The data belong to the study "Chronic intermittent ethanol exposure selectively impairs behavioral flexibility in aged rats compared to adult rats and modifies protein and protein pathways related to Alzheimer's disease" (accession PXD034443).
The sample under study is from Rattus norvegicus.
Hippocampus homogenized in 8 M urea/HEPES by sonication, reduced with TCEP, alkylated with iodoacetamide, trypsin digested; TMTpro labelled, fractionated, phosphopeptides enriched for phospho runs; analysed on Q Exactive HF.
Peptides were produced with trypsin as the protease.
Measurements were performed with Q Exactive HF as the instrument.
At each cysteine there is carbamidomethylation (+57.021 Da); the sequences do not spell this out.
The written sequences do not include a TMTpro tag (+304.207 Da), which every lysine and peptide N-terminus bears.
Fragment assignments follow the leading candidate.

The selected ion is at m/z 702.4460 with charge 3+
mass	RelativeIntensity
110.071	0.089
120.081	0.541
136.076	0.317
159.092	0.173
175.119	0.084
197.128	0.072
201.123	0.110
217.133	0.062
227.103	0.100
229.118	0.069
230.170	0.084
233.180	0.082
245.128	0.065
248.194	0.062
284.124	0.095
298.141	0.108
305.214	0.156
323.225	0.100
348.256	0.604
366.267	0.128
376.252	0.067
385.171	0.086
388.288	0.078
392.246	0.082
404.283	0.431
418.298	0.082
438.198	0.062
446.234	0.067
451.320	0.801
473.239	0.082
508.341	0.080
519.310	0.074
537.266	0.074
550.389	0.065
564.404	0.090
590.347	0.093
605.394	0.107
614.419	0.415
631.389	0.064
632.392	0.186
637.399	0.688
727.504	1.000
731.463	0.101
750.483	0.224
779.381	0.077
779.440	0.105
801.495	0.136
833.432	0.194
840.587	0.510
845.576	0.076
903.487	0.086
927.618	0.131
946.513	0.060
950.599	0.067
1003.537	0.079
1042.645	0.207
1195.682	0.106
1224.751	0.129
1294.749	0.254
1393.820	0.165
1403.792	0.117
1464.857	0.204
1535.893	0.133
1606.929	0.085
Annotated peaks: 451.320 y1 +K; 637.399 y2 +W; 750.483 y3 +L; 950.599 y5 +SL; 404.283 b1 +V; 614.419 b3 +PL; 727.504 b4 +L; 840.587 b5 +L; 927.618 b6 +S; 1042.645 b7 +D; 1224.751 b9-H2O; 201.123 int LS; 229.118 int DL; 159.092 W immonium; 305.214 intact tag
Hits: {"VPLLLSDLSLLWK": 0.99}
Precursor error: +0.2 ppm
Cleavages seen: 10 of 12
From protein: Trafficking protein particle complex subunit 8 (Trappc8, F1M9W9)
Protein positions: 774-786
Protein's organism: Rattus norvegicus